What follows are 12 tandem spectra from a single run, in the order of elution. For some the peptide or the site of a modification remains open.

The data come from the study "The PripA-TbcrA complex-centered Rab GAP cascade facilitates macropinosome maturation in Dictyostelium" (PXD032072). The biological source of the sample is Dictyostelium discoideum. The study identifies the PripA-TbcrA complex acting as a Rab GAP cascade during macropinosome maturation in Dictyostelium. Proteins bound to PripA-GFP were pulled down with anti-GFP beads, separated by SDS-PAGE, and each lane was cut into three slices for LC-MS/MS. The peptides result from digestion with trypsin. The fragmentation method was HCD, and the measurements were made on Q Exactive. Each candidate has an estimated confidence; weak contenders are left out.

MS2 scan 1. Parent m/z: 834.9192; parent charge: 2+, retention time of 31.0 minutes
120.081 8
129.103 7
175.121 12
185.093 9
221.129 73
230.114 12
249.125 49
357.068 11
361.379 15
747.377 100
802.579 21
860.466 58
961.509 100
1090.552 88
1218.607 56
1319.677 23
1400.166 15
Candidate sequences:
- TFTTQETITNAQSAR	99%
Chemical formula: C69H113N21O27
Precursor mass error: +7.4 ppm
Backbone bonds with an ion: 8 of 14
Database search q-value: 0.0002
Labelled peaks: 747.377: y7, 961.509: y9, 1090.552: y10, 221.129: a2, 860.466: y8, 1218.607: y11, 249.125: b2, 1319.677: y12, 175.121: y1, 230.114: int. TQ, 120.081: immonium F

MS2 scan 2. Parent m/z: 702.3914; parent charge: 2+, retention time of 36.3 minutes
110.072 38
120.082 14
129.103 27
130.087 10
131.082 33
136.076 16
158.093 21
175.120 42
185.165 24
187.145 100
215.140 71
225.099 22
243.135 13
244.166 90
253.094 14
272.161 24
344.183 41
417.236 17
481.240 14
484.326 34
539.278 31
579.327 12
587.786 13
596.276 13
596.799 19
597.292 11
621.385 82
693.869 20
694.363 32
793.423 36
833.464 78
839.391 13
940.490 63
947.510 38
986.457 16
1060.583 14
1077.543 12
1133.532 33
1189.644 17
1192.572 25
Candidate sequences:
- TLELNPDHPIVR	99%
Chemical formula: C62H102N18O19
Precursor mass error: +8.1 ppm
Backbone bonds with an ion: 7 of 11
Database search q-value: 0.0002
Labelled peaks: 187.145: a2, 621.385: y5, 833.464: y7, 215.140: b2, 175.120: y1, 344.183: b3, 947.510: y8, 110.072: immonium H, 484.326: y4, 225.099: int. DH-CO, 158.093: y1-NH3, 693.869: parent-NH3^2+, 417.236: y7^2+, 1189.644: y10, 1060.583: y9, 253.094: int. DH, 243.135: int. LE

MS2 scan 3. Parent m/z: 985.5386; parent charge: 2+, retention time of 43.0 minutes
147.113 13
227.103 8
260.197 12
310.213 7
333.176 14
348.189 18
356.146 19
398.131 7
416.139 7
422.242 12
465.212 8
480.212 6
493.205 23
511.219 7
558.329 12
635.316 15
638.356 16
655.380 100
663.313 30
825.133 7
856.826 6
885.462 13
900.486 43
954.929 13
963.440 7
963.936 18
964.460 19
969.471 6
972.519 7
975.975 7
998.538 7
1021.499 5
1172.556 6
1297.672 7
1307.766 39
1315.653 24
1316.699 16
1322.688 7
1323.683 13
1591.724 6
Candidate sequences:
- VAPEEHPVLLTEPPLNSK	90%
Chemical formula: C89H144N22O28
Precursor mass error: +5.4 ppm
Backbone bonds with an ion: 8 of 17
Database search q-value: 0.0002
Labelled peaks: 655.380: y6, 900.486: y16^2+, 1307.766: y12, 663.313: b6, 493.205: int. PEEH, 356.146: int. PEE, 348.189: y3, 638.356: y6-NH3, 635.316: a6, 147.113: y1, 885.462: y8, 558.329: y5, 422.242: int. PPLN, 227.103: int. PE, 972.519: b9, 310.213: int. PVL, 1297.672: b12-H2O
Probable co-eluting peptide: EDGNILGHKLEYNYNSHNVYIM[Oxidation]ADK (3+, m/z 985.14): 333.176: y3, 416.139: b4, 480.212: y4, 969.471: y8

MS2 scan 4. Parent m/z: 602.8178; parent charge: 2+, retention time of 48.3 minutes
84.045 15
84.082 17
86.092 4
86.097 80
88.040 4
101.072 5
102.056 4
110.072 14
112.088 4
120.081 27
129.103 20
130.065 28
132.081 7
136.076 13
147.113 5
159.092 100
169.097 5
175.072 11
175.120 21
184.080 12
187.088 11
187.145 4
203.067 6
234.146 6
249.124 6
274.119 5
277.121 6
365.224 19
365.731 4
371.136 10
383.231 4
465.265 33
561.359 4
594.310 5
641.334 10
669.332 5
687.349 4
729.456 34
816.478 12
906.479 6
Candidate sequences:
- DSWSPALTISK	99%
Chemical formula: C54H85N13O18
Precursor mass error: +6.2 ppm
Backbone bonds with an ion: 6 of 10
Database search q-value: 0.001
Labelled peaks: 159.092: immonium W, 86.097: immonium L/I, 729.456: y7, 129.103: y1-H2O, 365.224: y7^2+, 84.082: immonium K-NH3, 816.478: y8, 175.072: a2, 371.136: b3-H2O, 234.146: y2, 203.067: b2, 594.310: parent-NH3^2+, 147.113: y1, 169.097: int. PA, 274.119: int. SW, 88.040: a1, 383.231: int. PALT, 561.359: y5

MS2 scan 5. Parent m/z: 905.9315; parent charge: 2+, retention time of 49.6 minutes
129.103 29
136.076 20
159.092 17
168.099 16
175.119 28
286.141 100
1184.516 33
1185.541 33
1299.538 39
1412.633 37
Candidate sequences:
- GDIIIDGGNSLYTDSDR	90%
Chemical formula: C75H119N21O31
Precursor mass error: +5.7 ppm
Backbone bonds with an ion: 5 of 16
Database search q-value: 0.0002
Labelled peaks: 286.141: b3, 1299.538: y12, 1412.633: y13, 1184.516: y11, 175.119: y1, 136.076: immonium Y

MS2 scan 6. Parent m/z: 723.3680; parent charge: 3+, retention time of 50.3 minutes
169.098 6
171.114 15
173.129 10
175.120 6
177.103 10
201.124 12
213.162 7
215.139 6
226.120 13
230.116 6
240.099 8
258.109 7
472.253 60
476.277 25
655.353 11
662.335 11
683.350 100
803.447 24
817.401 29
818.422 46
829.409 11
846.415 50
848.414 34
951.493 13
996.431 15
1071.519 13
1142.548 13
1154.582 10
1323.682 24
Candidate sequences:
- VRTDPNYPAGFM[Oxidation]DVISIEK	90%
Chemical formula: C96H150N24O31S
Precursor mass error: +9.3 ppm
Backbone bonds with an ion: 7 of 18
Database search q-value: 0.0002
Labelled peaks: 683.350: b6, 472.253: b4, 846.415: b7, 818.422: a7, 476.277: y4, 803.447: y7, 1071.519: b10, 226.120: int. PAG, 201.124: int. IS, 655.353: a6, 1154.582: y10, 173.129: int. IS-CO, 213.162: int. VI, 169.098: int. PA

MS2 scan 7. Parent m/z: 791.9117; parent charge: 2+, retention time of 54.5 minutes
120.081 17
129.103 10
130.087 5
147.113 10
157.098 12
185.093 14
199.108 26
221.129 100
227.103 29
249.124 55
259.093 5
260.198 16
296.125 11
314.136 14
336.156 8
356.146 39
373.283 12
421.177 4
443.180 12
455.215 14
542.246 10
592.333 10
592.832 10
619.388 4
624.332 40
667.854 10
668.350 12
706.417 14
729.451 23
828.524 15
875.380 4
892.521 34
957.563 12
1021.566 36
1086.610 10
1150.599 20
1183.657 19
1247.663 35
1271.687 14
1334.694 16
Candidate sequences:
- TFSPEEVSSM[Oxidation]VLLK	99%
Chemical formula: C70H115N15O24S
Precursor mass error: +8.1 ppm
Backbone bonds with an ion: 10 of 13
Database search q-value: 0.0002
Labelled peaks: 221.129: a2, 249.124: b2, 624.332: y11^2+, 356.146: int. PEE, 1021.566: y9, 1247.663: y11, 892.521: y8, 227.103: int. PE, 199.108: int. PE-CO, 729.451: y7-CH4SO, 1150.599: y10, 1183.657: y11-CH4SO, 120.081: immonium F, 260.198: y2, 1334.694: y12, 828.524: y8-CH4SO, 185.093: int. SP, 455.215: int. PEEV, 314.136: int. SPE, 706.417: y6, 443.180: int. SPEE, 957.563: y9-CH4SO, 157.098: int. SP-CO, 373.283: y3, 668.350: y12^2+ M+1, 296.125: int. SPE-H2O, 542.246: int. PEEVS, 147.113: y1, 1086.610: y10-CH4SO, 592.832: y11-CH4SO^2+ M+1, 592.333: y11-CH4SO^2+, 129.103: y1-H2O, 667.854: y12^2+, 336.156: b3, 130.087: y1-NH3, 259.093: int. EE, 619.388: y5, 421.177: int. VSSM[Oxidation]

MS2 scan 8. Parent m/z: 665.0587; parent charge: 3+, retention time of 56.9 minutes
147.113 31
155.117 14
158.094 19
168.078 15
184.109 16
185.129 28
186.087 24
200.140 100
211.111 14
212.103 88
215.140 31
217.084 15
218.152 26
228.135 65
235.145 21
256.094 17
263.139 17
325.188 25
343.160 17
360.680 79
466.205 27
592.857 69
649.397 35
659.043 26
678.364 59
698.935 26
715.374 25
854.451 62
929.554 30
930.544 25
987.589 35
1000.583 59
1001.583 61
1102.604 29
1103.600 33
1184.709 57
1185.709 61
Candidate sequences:
- QGSPNIVIALAGNKLDLAAK	90%
Chemical formula: C88H153N25O27
Precursor mass error: +8.8 ppm
Backbone bonds with an ion: 8 of 19
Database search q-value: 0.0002
Labelled peaks: 200.140: y2-H2O, 592.857: y12^2+, 1185.709: y12 M+1, 1001.583: y10 M+1, 678.364: b7-H2O, 1000.583: y10, 1184.709: y12, 649.397: y13^2+, 147.113: y1, 929.554: y9, 466.205: b5-H2O, 698.935: y14^2+, 659.043: parent-H2O^3+, 218.152: y2, 325.188: int. PNI, 186.087: b2, 158.094: a2, 256.094: b3-NH3, 168.078: b2-H2O

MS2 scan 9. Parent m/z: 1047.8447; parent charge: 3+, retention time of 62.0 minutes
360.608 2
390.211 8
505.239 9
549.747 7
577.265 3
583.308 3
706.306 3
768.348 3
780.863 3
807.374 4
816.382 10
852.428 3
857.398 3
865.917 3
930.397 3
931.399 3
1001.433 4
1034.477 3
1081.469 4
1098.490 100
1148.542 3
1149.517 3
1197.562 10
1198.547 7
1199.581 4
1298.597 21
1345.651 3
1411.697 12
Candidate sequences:
- M[Oxidation]KETAETNLGGPVTDAVITVPAYFDDSQR	99%
Chemical formula: C135H213N35O49S
Precursor mass error: +4.8 ppm
Backbone bonds with an ion: 14 of 28
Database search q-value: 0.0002
Labelled peaks: 1098.490: y9, 1298.597: y11, 1411.697: y12, 1197.562: y10, 816.382: b16^2+, 505.239: y4, 390.211: y3, 549.747: y9^2+, 1081.469: y9-NH3, 807.374: b16-H2O^2+, 1001.433: y8, 1034.477: b9, 1148.542: b11, 865.917: b17^2+, 706.306: b6, 780.863: b15^2+, 931.399: y7 M+1, 930.397: y7, 583.308: int. PVTDAV, 577.265: b5, 857.398: b17-NH3^2+

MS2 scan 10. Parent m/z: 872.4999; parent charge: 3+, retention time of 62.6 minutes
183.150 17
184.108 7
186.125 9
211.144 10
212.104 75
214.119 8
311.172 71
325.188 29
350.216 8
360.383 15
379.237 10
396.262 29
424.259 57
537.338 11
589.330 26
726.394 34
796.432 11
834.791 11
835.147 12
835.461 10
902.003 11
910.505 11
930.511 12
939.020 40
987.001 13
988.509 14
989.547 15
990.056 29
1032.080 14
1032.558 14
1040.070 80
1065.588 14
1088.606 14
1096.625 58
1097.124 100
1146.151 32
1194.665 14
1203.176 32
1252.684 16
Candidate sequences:
- LPNVLTTPIRPDLVNFVHTNLNK	90%
Chemical formula: C119H195N33O33
Precursor mass error: +7.0 ppm
Backbone bonds with an ion: 8 of 22
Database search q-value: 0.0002
Labelled peaks: 1097.124: y19^2+ M+1, 1040.070: y18^2+, 212.104: int. PN, 311.172: int. PNV, 1096.625: y19^2+, 424.259: b4, 939.020: y16^2+, 726.394: y6, 1146.151: y20^2+, 1203.176: y21^2+, 396.262: a4, 325.188: b3, 990.056: y17^2+ M+1, 589.330: y5, 183.150: a2, 989.547: y17^2+, 1194.665: y21-NH3^2+, 930.511: y16-NH3^2+, 537.338: b5, 211.144: b2, 186.125: int. NV-CO, 214.119: int. NV, 184.108: int. PN-CO

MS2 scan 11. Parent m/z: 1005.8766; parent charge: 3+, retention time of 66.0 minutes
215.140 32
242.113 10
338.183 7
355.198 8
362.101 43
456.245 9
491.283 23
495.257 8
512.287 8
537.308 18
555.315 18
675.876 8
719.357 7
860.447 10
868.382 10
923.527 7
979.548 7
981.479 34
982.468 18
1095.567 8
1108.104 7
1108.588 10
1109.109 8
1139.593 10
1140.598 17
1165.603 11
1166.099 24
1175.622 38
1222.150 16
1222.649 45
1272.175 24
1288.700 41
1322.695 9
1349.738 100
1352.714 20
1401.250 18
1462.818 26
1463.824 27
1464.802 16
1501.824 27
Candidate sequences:
- TLTGTVIDSGDGVTHVIPISEGYVIGSSIK	90%
Chemical formula: C133H219N33O46
Precursor mass error: +8.9 ppm
Backbone bonds with an ion: 9 of 29
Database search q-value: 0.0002
Labelled peaks: 1349.738: y13, 1222.649: y24^2+ M+1, 215.140: b2, 1463.824: y14 M+1, 1462.818: y14, 1166.099: y23^2+ M+1, 491.283: y5, 555.315: b6-H2O, 1401.250: y28^2+, 1222.150: y24^2+, 1165.603: y23^2+, 1139.593: y11, 456.245: b5-H2O, 355.198: b4-H2O, 338.183: int. VTH, 1108.104: y22^2+, 923.527: y9

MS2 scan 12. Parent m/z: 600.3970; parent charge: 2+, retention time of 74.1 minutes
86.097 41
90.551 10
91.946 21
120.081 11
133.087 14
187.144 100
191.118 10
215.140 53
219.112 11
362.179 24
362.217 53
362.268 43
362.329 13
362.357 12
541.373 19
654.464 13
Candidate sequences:
- TLAFLLPALLK	70%
Labelled peaks: 187.144: a2, 215.140: b2, 86.097: immonium L/I, 541.373: y5, 654.464: y6, 120.081: immonium F, 219.112: int. AF, 191.118: int. AF-CO